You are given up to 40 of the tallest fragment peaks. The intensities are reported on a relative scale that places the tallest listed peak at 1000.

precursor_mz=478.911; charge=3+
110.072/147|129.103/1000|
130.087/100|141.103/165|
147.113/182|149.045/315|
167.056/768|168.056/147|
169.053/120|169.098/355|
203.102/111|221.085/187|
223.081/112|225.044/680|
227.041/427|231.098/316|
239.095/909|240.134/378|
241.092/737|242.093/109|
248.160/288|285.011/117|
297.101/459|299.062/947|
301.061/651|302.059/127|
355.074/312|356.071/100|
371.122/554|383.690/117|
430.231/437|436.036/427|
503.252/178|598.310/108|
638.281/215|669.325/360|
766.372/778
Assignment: KTEAPAAPAAQETK, carrying a sodium ion in place of a proton (+21.982 Da) at an undetermined site
How sure: 0.40
Precursor neutral mass: 1433.711 Da
Ions assigned: {"129.103": "y1-18", "766.372": "y7", "430.231": "b4", "669.325": "y6", "248.160": "y2", "147.113": "y1", "503.252": "y10^2", "383.690": "y7^2", "130.087": "y1-17"}

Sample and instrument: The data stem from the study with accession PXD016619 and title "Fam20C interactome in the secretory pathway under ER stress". Source organism: Homo sapiens. The sample: strain: HepG2; material: cells; genotype: FLAG-tagged Fam20C overexpression; extract: anti-FLAG immunoprecipitation, in-gel digest. Cleaved with trypsin. The spectra come from Q Exactive, and fragmentation was by HCD.